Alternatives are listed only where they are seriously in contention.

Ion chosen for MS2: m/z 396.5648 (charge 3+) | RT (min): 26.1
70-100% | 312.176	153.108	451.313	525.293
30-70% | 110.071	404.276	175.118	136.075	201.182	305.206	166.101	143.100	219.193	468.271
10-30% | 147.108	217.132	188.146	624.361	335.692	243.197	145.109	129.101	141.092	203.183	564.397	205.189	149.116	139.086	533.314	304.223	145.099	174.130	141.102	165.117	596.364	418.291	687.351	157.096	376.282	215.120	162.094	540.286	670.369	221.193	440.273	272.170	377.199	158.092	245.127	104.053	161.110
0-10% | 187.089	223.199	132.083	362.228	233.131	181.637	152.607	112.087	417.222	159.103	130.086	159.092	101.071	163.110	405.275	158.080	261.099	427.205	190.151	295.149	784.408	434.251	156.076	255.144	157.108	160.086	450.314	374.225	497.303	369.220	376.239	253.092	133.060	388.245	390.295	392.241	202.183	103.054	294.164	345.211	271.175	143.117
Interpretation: [iTRAQ8plex]-VPFLDHR (prob. 99%)
Modified residues: an iTRAQ 8-plex tag on the N-terminus
Chemical formula: C48[13C]7H86N15[15N]O13
Theoretical neutral mass: 1186.6765 Da
Explained intensity: 22%
Bond coverage: 6 of 6
Stretches of unproven order: none
Peak annotations: 110.07 (imm(H)), 112.09 (imm(R-17)), 157.11 (y1-18), 158.09 (y1-17), 175.12 (y1), 294.16 (y2-18), 295.15 (y2-17), 312.18 (y2), 376.28 (a1), 404.28 (b1), 427.21 (y3), 540.29 (y4), 687.35 (y5), 784.41 (y6)

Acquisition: Protease used: trypsin. Which instrument? Q Exactive.